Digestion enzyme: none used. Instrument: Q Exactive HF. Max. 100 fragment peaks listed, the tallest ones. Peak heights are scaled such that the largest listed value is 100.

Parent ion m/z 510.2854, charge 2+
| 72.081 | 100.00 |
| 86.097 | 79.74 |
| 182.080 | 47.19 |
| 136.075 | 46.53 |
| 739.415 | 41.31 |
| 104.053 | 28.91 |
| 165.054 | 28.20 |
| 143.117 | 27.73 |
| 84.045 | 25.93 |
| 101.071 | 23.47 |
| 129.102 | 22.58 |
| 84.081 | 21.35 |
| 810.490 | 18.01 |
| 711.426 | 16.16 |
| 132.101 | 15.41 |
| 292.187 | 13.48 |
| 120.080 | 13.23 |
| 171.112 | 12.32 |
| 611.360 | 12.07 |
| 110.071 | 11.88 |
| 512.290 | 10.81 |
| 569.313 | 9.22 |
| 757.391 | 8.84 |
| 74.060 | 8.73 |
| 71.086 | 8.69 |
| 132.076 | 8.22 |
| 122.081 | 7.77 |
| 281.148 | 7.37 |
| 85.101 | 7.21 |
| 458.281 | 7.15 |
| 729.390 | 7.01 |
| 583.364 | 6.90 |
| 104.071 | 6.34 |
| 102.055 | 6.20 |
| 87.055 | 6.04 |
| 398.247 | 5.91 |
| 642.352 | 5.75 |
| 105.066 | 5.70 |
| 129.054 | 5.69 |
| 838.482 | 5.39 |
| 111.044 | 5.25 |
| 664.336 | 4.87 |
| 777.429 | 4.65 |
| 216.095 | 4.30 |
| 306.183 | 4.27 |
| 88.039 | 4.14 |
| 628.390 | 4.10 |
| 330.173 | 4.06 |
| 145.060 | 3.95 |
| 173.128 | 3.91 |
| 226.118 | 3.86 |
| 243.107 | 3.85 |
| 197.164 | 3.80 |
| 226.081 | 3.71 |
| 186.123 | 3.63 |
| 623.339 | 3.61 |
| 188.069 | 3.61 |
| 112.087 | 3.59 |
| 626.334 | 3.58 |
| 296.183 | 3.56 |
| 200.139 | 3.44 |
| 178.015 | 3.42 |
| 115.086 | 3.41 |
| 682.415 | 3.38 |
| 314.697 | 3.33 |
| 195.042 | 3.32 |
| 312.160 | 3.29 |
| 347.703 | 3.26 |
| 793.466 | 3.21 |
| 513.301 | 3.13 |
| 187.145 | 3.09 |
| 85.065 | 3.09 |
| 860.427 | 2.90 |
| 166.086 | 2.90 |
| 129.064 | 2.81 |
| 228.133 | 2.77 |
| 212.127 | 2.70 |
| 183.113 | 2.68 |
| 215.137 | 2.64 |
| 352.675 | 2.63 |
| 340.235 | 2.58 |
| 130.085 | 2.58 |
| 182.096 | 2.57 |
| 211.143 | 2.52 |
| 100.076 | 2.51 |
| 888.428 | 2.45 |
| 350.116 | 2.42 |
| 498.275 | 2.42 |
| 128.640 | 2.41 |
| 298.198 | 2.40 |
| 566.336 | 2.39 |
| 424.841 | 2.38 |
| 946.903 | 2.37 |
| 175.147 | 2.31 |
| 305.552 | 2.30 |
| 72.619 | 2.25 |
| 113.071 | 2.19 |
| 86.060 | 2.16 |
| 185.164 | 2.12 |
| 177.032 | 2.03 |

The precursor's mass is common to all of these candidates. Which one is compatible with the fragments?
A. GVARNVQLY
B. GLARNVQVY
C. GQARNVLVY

Chosen: B (GLARNVQVY).

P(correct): 0.99
Annotation:
V immonium	72.081
Q-NH3 immonium	84.045
L/I immonium	86.097
N immonium	87.055
Q immonium	101.071
R-NH3 immonium	112.087
Y immonium	136.075
a2	143.117
b2	171.112
y1	182.080
internal VQ-CO	200.139
internal VQ	228.133
y2	281.148
b6(2+)	306.183
b4	398.247
internal RNVQ	498.275
b5	512.290
a6	583.364
b6	611.360
a7	711.426
b7	739.415
a8	810.490
b8	838.482